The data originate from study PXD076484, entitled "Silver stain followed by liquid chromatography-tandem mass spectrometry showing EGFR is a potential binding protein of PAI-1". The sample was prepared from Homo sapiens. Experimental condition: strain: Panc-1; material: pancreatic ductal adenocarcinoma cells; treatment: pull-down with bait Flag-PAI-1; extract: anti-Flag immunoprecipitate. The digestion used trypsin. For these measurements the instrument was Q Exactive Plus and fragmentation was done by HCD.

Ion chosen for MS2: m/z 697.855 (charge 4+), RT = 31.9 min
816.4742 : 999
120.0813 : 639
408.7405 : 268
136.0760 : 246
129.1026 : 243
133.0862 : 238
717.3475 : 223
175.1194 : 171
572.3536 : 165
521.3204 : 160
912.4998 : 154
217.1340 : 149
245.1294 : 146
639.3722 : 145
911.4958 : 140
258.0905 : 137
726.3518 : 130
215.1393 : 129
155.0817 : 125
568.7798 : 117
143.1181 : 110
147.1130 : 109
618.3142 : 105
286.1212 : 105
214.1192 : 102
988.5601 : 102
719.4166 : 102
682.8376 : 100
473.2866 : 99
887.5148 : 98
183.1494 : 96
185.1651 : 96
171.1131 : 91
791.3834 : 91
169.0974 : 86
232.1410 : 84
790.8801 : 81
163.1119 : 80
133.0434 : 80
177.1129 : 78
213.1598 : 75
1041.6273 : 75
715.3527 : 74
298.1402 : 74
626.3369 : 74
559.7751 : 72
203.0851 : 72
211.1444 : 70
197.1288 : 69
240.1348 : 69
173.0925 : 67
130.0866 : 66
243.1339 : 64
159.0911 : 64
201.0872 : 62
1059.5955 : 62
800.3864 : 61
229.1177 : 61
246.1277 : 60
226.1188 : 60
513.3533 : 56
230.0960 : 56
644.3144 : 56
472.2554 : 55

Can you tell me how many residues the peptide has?
26 amino acid residues.

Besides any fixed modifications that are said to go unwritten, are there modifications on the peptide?
No modification to report.

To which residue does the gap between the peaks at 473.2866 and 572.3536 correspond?
Observed difference: 99.0670. Matching residue: valine (V). Residue mass: 99.0684.

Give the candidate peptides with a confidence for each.
* EIGHKNPSAMAVESFMATAPFVQIGR | confident

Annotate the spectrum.
y1 +R: 175.1194
y2 +G: 232.1410
y4 +QI: 473.2866
y5 +V: 572.3536
y6 +F: 719.4166
y7 +P: 816.4742
y7^2+: 408.7405
y8 +A: 887.5148
y9 +T: 988.5601
y10 +A: 1059.5955
b2 +EI: 243.1339
b11^2+: 568.7798
b12^2+ +V: 618.3142
b13^2+ +E: 682.8376
b14^2+ +S: 726.3518
b11-H2O^2+: 559.7751
b14-H2O^2+: 717.3475
b15-H2O^2+: 790.8801
a2: 215.1393
int(IG-CO): 143.1181
int(AT-H2O): 155.0817
int(AP): 169.0974
int(IG): 171.1131
int(AT): 173.0925
int(AM): 203.0851
int(PF-CO): 217.1340
int(VE): 229.1177
int(PF): 245.1294
int(PFVQ): 472.2554
immonium F: 120.0813
b15-H2O^2+ iso1: 791.3834